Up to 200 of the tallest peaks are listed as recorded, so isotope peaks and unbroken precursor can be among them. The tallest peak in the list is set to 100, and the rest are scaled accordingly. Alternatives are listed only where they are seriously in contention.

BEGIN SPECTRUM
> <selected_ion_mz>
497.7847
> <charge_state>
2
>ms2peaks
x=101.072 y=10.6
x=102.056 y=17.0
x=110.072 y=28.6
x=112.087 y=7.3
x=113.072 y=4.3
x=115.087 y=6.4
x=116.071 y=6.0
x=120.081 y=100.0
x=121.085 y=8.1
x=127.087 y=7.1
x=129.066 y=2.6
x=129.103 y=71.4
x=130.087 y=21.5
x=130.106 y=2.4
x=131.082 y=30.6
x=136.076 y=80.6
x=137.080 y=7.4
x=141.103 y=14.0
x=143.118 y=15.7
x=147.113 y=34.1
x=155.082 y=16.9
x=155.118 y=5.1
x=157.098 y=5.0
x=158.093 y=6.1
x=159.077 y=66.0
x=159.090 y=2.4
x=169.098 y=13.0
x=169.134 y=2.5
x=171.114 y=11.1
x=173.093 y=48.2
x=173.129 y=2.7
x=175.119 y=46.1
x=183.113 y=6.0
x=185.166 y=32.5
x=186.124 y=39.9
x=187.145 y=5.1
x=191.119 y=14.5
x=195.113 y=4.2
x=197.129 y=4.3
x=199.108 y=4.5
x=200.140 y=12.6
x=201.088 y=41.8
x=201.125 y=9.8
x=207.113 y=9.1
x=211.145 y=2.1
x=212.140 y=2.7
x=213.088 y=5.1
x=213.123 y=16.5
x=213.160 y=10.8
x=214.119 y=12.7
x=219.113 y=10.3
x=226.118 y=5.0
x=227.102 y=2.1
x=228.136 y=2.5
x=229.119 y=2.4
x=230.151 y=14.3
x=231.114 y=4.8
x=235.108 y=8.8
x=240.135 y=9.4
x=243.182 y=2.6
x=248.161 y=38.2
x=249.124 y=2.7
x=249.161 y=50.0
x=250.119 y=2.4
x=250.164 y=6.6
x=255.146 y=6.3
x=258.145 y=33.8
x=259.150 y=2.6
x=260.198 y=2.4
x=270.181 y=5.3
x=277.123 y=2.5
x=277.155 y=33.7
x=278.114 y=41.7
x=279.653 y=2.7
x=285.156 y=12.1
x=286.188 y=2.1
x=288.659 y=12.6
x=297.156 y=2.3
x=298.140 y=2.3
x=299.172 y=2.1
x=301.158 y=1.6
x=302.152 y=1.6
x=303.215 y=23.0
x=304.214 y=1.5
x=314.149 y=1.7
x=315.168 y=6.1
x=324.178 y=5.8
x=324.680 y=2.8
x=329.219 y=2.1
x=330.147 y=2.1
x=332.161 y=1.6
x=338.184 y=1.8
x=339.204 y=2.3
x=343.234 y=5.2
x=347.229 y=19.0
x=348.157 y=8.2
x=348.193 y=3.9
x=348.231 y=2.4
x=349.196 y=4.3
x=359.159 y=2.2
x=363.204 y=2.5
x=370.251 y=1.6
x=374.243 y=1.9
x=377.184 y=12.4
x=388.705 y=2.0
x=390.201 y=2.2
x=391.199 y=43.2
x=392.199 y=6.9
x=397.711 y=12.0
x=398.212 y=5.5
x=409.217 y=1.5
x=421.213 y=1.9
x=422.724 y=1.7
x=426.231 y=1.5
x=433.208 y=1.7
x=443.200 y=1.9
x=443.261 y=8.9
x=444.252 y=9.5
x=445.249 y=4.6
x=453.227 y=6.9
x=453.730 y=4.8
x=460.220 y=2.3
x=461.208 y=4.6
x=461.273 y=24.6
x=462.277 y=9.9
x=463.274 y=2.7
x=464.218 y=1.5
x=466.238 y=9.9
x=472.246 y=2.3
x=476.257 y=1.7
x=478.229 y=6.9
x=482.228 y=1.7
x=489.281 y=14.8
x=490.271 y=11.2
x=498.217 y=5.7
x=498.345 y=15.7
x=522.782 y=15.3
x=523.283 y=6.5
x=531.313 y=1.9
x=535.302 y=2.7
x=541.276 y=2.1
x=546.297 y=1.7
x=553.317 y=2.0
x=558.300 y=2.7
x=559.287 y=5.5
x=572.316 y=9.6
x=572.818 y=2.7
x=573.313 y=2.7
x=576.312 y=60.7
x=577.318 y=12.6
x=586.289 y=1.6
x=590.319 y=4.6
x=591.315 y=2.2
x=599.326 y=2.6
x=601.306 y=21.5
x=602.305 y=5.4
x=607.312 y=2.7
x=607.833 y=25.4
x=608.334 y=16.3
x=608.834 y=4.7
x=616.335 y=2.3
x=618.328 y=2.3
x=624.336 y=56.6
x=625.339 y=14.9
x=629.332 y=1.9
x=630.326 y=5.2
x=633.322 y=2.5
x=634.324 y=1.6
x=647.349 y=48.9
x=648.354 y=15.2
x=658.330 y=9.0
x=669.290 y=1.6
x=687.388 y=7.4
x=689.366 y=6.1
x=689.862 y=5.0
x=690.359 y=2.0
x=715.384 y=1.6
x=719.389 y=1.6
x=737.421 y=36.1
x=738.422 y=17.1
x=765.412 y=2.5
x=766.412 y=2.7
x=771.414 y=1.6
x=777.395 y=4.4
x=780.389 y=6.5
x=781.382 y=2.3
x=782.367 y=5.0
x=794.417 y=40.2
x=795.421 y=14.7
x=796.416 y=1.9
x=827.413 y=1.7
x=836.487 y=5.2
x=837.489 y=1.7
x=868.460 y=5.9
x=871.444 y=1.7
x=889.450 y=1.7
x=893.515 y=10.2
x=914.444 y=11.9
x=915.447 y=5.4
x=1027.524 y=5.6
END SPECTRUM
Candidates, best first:
1. TGVIYNVTK [99%]
Elemental formula: C45H75N11O14
Monoisotopic mass: 993.5495 Da
Precursor error: +5.4 ppm
Bond coverage: 8 of 8
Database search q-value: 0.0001
From protein: Ribosomal protein Srp1 (NCU01948, Q7SDY8)
Residues: 61-69
Order not shown by the fragments: none
Ions assigned: 147.113 y1 | 248.161 y2 | 347.229 y3 | 461.273 y4 | 624.336 y5 | 737.421 y6 | 836.487 y7 | 893.515 y8 | 159.077 b2 | 258.145 b3 | 129.103 y1-H2O | 130.087 y1-NH3 | 329.219 y3-H2O | 443.261 y4-H2O | 607.312 y5-NH3 | 240.135 b3-H2O | 630.326 b6-H2O | 131.082 a2 | 230.151 a3 | 270.181 internal-GVI | 297.156 internal-NVT-H2O | 315.168 internal-NVT | 377.184 internal-YNV | 391.199 internal-IYN | 478.229 internal-YNVT | 136.076 imm. Y | 130.106 y1-H2O 13C | 137.080 imm. Y 13C | 259.150 b3 13C | 348.231 y3 13C | 392.199 internal-IYN 13C | 462.277 y4 13C | 625.339 y5 13C | 738.422 y6 13C | 837.489 y7 13C

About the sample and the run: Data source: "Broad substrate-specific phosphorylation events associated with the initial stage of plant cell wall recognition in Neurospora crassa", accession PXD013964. The sample originates from Neurospora crassa. Proteolysis was carried out with trypsin. For these measurements the instrument was Q Exactive.